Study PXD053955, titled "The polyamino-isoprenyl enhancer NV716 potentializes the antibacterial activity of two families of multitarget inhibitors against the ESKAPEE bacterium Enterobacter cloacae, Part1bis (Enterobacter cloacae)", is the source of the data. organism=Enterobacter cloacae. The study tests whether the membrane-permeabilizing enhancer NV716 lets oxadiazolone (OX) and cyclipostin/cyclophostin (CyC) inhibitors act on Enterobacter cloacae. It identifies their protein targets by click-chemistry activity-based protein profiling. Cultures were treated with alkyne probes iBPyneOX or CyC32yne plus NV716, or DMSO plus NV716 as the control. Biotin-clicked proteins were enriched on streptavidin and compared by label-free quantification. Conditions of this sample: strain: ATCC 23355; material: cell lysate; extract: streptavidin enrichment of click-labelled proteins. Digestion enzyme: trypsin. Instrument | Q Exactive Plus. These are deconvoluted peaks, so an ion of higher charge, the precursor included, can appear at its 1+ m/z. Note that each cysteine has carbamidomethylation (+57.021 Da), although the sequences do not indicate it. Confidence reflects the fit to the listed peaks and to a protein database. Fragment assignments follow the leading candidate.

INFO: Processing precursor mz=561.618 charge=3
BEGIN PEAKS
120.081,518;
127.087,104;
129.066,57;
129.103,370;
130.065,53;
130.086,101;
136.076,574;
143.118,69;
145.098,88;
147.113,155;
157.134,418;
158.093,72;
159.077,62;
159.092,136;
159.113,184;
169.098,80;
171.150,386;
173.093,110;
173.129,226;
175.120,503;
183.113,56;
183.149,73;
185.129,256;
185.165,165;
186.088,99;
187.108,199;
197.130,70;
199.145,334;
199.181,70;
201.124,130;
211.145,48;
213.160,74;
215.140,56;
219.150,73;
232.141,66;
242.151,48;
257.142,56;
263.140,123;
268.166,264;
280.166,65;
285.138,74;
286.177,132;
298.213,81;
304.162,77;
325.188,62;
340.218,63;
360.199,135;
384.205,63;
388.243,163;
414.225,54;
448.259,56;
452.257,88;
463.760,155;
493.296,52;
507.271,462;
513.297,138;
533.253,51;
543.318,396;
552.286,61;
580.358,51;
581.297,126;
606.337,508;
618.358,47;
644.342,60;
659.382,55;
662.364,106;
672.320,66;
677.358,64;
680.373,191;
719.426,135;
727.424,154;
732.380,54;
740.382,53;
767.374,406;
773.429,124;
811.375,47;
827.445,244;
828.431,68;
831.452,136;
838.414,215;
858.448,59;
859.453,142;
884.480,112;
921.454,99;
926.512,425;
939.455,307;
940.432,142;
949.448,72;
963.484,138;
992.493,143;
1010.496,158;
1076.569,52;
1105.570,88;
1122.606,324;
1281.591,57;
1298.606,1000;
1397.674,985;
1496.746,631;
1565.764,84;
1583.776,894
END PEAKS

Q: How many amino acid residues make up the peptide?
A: It has 14 residues.

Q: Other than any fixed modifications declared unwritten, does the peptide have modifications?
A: No reportable modification.

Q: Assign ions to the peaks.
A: [(120.081, "Imm-F"), (136.076, "Imm-Y"), (158.093, "y1-NH3"), (159.092, "Imm-W"), (159.113, "a2"), (169.098, "b2-H2O"), (175.120, "y1"), (187.108, "b2"), (268.166, "b3-H2O"), (286.177, "b3"), (388.243, "y3"), (672.320, "y5-NH3"), (1281.591, "y10-NH3"), (1298.606, "y10"), (1397.674, "y11"), (1496.746, "y12"), (1565.764, "y13-H2O"), (1583.776, "y13")]

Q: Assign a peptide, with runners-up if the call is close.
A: VSVVGQFNYWDGRR
Reliability: firm

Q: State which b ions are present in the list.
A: b2 and b3.